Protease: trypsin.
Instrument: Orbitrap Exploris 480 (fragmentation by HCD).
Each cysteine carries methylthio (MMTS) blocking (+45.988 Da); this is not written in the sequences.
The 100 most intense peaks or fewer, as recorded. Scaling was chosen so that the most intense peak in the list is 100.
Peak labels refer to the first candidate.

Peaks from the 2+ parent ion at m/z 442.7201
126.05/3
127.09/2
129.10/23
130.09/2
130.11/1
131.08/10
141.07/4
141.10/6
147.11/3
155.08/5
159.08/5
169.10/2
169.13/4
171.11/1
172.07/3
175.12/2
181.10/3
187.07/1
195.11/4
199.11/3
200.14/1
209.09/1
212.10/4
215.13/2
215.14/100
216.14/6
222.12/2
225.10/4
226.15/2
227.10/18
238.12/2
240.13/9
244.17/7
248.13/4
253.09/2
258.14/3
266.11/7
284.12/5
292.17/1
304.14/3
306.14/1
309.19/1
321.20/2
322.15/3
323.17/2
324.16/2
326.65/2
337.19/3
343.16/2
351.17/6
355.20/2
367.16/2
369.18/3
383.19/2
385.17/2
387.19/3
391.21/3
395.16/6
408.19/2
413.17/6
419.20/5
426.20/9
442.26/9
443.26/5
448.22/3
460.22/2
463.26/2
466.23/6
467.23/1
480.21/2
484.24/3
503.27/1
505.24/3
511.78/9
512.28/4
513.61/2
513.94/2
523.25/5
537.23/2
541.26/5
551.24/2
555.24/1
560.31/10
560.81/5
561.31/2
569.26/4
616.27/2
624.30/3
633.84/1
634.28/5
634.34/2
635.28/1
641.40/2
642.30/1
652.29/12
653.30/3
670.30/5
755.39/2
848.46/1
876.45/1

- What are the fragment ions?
  y2 +PV at 215.14; y7 at 755.39; b2 +EK at 258.14; b3 +E at 387.19; b5 +GP at 541.26; b6 +E at 670.30; b2-H2O at 240.13; b3-H2O at 369.18; b4-H2O at 426.20; b5-H2O at 523.25; b6-H2O at 652.29; b6-H2O(2+) at 326.65; int. EGP-H2O at 266.11; int. EGP at 284.12; int. PEP-H2O at 306.14; int. PEP at 324.16; int. EGPE at 413.17; y2 M+1 at 216.14; b6-H2O M+1 at 653.30

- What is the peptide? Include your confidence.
  EKEGPEPV
Probability: 95%
Alternatives: -